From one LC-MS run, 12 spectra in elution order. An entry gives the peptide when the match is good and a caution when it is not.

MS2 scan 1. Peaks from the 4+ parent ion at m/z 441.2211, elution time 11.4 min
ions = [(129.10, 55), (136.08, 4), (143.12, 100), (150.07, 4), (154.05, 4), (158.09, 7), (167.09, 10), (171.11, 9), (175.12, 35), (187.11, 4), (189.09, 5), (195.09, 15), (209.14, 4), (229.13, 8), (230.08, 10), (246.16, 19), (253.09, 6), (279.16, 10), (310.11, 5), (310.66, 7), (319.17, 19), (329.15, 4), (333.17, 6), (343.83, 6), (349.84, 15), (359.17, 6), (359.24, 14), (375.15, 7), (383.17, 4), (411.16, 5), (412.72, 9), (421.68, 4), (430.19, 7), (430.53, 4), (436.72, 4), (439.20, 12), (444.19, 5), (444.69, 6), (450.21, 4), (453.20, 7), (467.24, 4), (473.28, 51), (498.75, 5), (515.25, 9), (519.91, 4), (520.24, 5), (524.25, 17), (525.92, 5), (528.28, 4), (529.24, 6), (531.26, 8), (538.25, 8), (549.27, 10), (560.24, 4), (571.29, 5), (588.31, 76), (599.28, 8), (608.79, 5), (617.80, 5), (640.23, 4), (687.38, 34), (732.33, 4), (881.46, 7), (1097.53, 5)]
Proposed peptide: GLKNDHTDGHVDNLAR (0.99)
Bonds covered: 13 of 15
Marked peaks: 143.12 -> a2+, 588.31 -> y5+, 473.28 -> y4+, 175.12 -> y1+, 687.38 -> y6+, 246.16 -> y2+, 195.09 -> int(GH), 359.24 -> y3+, 167.09 -> int(GH-CO), 230.08 -> int(ND), 549.27 -> y10++, 171.11 -> b2+, 412.72 -> y7++, 229.13 -> y2-NH3+, 538.25 -> b10++, 531.26 -> y14+++, 158.09 -> y1-NH3+, 881.46 -> y8+, 529.24 -> b10-H2O++, 333.17 -> b6++, 359.17 -> b10+++, 253.09 -> int(DH), 571.29 -> y5-NH3+, 617.80 -> y11++, 1097.53 -> y10+, 608.79 -> y11-H2O++, 498.75 -> y9++, 411.16 -> int(HTDG), 310.11 -> int(DGH), 430.53 -> b12+++, 732.33 -> y13++, 329.15 -> int(VDN), 528.28 -> b5+, 436.72 -> precursor-H2O++++

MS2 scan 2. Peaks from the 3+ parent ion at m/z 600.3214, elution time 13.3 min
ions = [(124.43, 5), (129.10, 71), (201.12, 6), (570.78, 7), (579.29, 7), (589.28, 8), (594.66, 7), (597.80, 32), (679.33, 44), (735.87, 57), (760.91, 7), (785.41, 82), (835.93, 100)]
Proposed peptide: KTVIYPNERNPQSPR (0.90)
Bonds covered: 5 of 14
Marked peaks: 835.93 -> y14++, 785.41 -> y13++, 735.87 -> y12++, 679.33 -> y11++, 597.80 -> y10++, 589.28 -> y10-NH3++, 201.12 -> int(TV)

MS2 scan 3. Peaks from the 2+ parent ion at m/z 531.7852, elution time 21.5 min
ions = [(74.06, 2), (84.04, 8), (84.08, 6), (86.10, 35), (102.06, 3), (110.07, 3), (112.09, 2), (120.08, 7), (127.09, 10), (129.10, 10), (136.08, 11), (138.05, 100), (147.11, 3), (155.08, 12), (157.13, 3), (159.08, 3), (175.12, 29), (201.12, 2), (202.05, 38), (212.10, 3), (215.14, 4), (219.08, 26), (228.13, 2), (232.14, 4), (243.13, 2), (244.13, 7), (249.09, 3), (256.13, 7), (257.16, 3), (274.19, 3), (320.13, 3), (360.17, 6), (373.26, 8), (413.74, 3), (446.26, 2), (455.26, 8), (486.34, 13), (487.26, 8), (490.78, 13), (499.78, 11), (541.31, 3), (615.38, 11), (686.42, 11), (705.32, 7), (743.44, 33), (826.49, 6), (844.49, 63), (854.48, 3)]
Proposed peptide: AM(ox)TGAEIVVR (0.99)
Bonds covered: 8 of 9
Marked peaks: 844.49 -> y8+, 86.10 -> imm. L/I, 743.44 -> y7+, 175.12 -> y1+, 219.08 -> b2+, 486.34 -> y4+, 155.08 -> b2-CH4SO+, 615.38 -> y5+, 499.78 -> precursor-CH4SO++, 686.42 -> y6+, 373.26 -> y3+, 84.04 -> imm. E-H2O, 487.26 -> y9-H2O++, 256.13 -> b3-CH4SO+, 826.49 -> y8-H2O+, 215.14 -> int(EI-CO), 274.19 -> y2+, 159.08 -> int(TG), 413.74 -> y8-H2O++, 257.16 -> y2-NH3+, 320.13 -> b3+, 249.09 -> int(M(ox)T), 102.06 -> imm. E, 243.13 -> int(EI), 112.09 -> imm. R-NH3, 74.06 -> imm. T

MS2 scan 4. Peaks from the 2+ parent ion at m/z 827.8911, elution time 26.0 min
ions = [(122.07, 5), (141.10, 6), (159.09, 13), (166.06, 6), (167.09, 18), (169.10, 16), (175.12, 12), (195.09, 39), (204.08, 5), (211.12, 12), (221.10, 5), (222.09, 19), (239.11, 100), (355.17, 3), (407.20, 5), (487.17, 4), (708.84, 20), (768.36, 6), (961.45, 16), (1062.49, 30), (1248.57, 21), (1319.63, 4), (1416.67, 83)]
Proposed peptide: THPAWTGGNAQLMDR (0.90)
Bonds covered: 6 of 14
Marked peaks: 239.11 -> b2+, 1416.67 -> y13+, 1062.49 -> y10+, 1248.57 -> y11+, 708.84 -> y13++, 169.10 -> int(PA), 961.45 -> y9+, 159.09 -> imm. W, 175.12 -> y1+, 211.12 -> a2+, 141.10 -> int(PA-CO), 768.36 -> y14-H2O++, 407.20 -> b4+, 221.10 -> b2-H2O+, 1319.63 -> y12+, 355.17 -> int(PAW)

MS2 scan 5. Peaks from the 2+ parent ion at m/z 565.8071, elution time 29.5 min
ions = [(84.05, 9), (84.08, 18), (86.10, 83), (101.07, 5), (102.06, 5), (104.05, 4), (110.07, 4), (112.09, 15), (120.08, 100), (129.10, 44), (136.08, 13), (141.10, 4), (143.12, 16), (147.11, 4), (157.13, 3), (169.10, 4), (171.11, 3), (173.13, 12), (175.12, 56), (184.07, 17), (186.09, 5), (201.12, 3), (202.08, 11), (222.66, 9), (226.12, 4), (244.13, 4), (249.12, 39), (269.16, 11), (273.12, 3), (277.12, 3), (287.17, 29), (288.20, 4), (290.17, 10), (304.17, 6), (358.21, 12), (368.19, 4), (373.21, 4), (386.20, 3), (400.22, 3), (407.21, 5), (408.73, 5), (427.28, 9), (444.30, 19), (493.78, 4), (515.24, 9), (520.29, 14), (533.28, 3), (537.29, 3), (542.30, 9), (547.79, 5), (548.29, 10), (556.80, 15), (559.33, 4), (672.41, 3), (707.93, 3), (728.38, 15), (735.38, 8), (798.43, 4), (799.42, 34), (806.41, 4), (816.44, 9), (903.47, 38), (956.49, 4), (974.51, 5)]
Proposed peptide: GSGIAWDLRR (0.98)
Bonds covered: 8 of 9
Marked peaks: 86.10 -> imm. L/I, 175.12 -> y1+, 799.42 -> y6-NH3+, 444.30 -> y3+, 184.07 -> b3-H2O+, 112.09 -> imm. R-NH3, 728.38 -> y5-NH3+, 556.80 -> precursor-H2O++, 358.21 -> a5+, 202.08 -> b3+, 816.44 -> y6+, 427.28 -> y3-NH3+, 542.30 -> y4-NH3+, 408.73 -> y6++, 956.49 -> b9+, 798.43 -> y6-H2O+, 559.33 -> y4+, 373.21 -> y5++, 493.78 -> y8++, 368.19 -> b5-H2O+, 386.20 -> b5+, 537.29 -> y9++

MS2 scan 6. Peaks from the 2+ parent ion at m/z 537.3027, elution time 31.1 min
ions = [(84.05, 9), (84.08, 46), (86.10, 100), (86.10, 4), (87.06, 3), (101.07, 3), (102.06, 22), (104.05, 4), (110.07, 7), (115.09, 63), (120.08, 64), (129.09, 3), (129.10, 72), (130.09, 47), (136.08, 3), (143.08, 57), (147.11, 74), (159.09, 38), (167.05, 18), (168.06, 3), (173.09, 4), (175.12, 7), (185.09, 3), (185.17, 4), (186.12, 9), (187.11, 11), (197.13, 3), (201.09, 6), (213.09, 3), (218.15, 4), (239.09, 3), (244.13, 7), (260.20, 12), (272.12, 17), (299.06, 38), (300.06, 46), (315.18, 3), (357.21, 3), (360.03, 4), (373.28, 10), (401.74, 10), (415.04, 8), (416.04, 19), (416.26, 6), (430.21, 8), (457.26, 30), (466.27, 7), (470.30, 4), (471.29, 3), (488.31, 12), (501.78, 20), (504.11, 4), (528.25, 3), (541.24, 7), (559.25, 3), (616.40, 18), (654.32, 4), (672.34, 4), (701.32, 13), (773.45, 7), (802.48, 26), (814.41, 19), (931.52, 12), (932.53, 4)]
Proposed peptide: AAEWKDIIK (0.99)
Bonds covered: 8 of 8
Marked peaks: 86.10 -> imm. L/I, 147.11 -> y1+, 129.10 -> y1-H2O+, 115.09 -> a2+, 143.08 -> b2+, 130.09 -> y1-NH3+, 84.08 -> imm. K-NH3, 159.09 -> imm. W, 457.26 -> y7-H2O++, 802.48 -> y6+, 102.06 -> imm. E, 501.78 -> y8++, 814.41 -> b7+, 616.40 -> y5+, 272.12 -> b3+, 701.32 -> b6+, 931.52 -> y7+, 488.31 -> y4+, 260.20 -> y2+, 401.74 -> y6++, 373.28 -> y3+, 84.05 -> imm. E-H2O, 430.21 -> int(WKD), 466.27 -> y7++, 244.13 -> a3+, 201.09 -> int(AE), 470.30 -> y4-H2O+, 173.09 -> int(AE-CO), 315.18 -> int(WK), 357.21 -> int(KDI), 559.25 -> int(EWKD)

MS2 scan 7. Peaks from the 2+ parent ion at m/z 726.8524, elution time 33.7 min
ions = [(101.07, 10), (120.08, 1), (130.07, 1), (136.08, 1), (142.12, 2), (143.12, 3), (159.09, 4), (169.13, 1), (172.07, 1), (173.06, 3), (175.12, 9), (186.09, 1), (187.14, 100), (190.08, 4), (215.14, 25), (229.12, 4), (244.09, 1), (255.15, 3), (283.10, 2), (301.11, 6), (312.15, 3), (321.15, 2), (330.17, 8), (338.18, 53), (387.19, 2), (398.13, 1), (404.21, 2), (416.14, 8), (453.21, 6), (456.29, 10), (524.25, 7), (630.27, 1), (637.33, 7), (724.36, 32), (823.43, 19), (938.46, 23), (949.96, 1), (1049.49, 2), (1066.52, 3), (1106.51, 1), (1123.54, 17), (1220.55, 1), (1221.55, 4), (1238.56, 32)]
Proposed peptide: TLDGQDVSLADYR (0.99)
Bonds covered: 11 of 12
Marked peaks: 187.14 -> a2+, 338.18 -> y2+, 724.36 -> y6+, 1238.56 -> y11+, 215.14 -> b2+, 938.46 -> y8+, 823.43 -> y7+, 1123.54 -> y10+, 101.07 -> imm. Q, 175.12 -> y1+, 416.14 -> int(DGQD), 330.17 -> b3+, 637.33 -> y5+, 524.25 -> y4+, 301.11 -> int(DGQ), 453.21 -> y3+, 1221.55 -> y11-NH3+, 229.12 -> int(LD), 1066.52 -> y9+, 173.06 -> int(DG), 312.15 -> b3-H2O+, 387.19 -> b4+, 1049.49 -> y9-NH3+, 321.15 -> y2-NH3+, 1220.55 -> y11-H2O+, 244.09 -> int(QD), 1106.51 -> y10-NH3+, 630.27 -> b6+, 136.08 -> imm. Y, 186.09 -> int(GQ)

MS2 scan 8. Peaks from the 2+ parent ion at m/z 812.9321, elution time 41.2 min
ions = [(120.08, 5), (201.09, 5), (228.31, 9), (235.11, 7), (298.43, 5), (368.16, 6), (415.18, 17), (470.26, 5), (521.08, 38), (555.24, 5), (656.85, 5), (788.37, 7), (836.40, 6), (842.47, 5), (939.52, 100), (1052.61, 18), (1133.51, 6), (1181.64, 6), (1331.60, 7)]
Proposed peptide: SAPSTEIPPSIEIAGR (0.90)
Bonds covered: 4 of 15
Marked peaks: 939.52 -> y9+, 1052.61 -> y10+, 415.18 -> int(PSTE), 1181.64 -> y11+, 555.24 -> b6-H2O+, 470.26 -> y9++, 842.47 -> y8+

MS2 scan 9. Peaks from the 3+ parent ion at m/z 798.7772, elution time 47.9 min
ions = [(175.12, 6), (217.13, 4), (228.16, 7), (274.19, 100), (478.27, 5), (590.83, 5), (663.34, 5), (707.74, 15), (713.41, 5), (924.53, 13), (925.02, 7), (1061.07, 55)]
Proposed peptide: ASDVRDTSLRLPPGVAGTIVDVR (0.60)
Marked peaks: 274.19 -> y2+, 1061.07 -> b21++, 707.74 -> y20+++, 924.53 -> y18-H2O++, 925.02 -> y18-NH3++, 175.12 -> y1+, 590.83 -> y12++

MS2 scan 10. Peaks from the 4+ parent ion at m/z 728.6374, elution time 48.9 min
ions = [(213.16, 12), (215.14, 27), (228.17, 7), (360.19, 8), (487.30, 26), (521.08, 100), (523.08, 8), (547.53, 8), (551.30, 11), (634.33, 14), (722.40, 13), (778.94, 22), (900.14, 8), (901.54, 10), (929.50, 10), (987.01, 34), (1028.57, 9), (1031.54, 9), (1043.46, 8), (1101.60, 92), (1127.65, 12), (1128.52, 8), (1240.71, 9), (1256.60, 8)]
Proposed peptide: ITYIQHDGAEQVIDVKPGLTVMEGAVK (0.90)
Bonds covered: 7 of 26
Marked peaks: 1101.60 -> y11+, 215.14 -> b2+, 778.94 -> y15++, 634.33 -> y6+, 722.40 -> y14++, 213.16 -> int(VI), 551.30 -> y11++, 929.50 -> y9-H2O+, 1256.60 -> b11+, 360.19 -> b3-H2O+, 1128.52 -> b10+, 228.17 -> y2-H2O+

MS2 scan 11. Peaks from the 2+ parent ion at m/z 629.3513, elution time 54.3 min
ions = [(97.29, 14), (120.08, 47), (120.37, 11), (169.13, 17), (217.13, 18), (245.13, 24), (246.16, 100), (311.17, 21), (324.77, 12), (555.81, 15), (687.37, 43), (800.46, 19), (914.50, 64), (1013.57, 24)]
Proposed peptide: FPVNINVLDAR (0.99)
Bonds covered: 6 of 10
Marked peaks: 246.16 -> y2+, 914.50 -> y8+, 120.08 -> imm. F, 687.37 -> y6+, 1013.57 -> y9+, 245.13 -> b2+, 311.17 -> int(PVN), 800.46 -> y7+, 217.13 -> a2+, 555.81 -> y10++

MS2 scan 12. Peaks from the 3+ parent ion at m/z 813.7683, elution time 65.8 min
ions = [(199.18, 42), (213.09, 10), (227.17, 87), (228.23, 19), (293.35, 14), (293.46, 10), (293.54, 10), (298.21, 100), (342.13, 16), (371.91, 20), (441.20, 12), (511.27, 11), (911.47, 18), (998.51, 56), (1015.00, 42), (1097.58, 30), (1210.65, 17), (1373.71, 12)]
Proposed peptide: LLALPDEVQSYLVSGELTAGHAR (0.90)
Bonds covered: 9 of 22
Marked peaks: 298.21 -> b3+, 227.17 -> b2+, 998.51 -> y10+, 1015.00 -> y19++, 199.18 -> a2+, 1097.58 -> y11+, 911.47 -> y9+, 1210.65 -> y12+, 342.13 -> int(PDE), 441.20 -> int(PDEV), 1373.71 -> y13+, 511.27 -> y5+, 213.09 -> int(PD)

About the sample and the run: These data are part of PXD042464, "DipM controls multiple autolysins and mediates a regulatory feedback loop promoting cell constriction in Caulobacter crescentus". Material from Caulobacter vibrioides was analysed. The sample: strain: NA1000 derivative; material: cells; extract: anti-FLAG co-immunoprecipitation after formaldehyde crosslinking. Enzymatic digestion was performed using trypsin. Instrument used: Q Exactive Plus. Fragmentation used: HCD.